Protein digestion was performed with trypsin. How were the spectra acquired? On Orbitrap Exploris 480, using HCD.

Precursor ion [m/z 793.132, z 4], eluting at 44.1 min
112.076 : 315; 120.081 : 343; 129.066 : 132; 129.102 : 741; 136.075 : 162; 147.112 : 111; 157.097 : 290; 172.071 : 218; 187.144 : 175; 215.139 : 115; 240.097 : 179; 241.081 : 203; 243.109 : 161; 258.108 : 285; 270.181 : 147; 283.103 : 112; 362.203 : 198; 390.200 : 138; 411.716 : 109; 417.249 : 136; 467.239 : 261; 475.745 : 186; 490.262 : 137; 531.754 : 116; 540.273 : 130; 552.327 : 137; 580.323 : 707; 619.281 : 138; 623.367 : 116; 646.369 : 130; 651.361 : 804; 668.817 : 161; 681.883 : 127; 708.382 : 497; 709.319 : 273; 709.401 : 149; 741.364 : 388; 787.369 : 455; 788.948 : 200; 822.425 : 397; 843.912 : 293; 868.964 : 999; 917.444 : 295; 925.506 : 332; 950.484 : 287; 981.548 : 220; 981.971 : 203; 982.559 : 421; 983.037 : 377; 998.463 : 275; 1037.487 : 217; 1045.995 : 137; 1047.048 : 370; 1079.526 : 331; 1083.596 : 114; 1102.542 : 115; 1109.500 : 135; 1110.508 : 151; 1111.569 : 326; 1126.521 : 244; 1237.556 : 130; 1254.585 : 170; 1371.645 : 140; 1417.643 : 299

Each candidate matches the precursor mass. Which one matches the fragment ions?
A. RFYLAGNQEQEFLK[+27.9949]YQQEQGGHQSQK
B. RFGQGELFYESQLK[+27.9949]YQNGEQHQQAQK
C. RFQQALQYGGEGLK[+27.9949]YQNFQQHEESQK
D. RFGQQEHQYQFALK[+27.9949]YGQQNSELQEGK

Choice A, RFYLAGNQEQEFLK[+27.9949]YQQEQGGHQSQK.

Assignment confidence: 0.90
Peak annotations:
147.112,y1
362.203,y3
490.262,y4
741.364,y7
998.463,y9
1126.521,y10
1254.585,y11
1417.643,y12
709.319,y12(2+)
787.369,y13(2+)
843.912,y14(2+)
917.444,y15(2+)
981.971,y16(2+)
1045.995,y17(2+)
1110.508,y18(2+)
467.239,b3
580.323,b4
651.361,b5
708.382,b6
822.425,b7
411.716,b7(2+)
950.484,b8
475.745,b8(2+)
1079.526,b9
668.817,b11(2+)
129.102,y1-H2O
1109.500,y10-NH3
1237.556,y11-NH3
619.281,y11-NH3(2+)
1037.487,y17-NH3(2+)
531.754,b9-NH3(2+)
552.327,a4
623.367,a5
129.066,internal AG
172.071,internal GN
240.097,internal QE-H2O
243.109,internal NQ
258.108,internal QE
270.181,internal LK[+27.9949]
390.200,internal EFL
417.249,internal FLK[+27.9949]
120.081,immonium F
136.075,immonium Y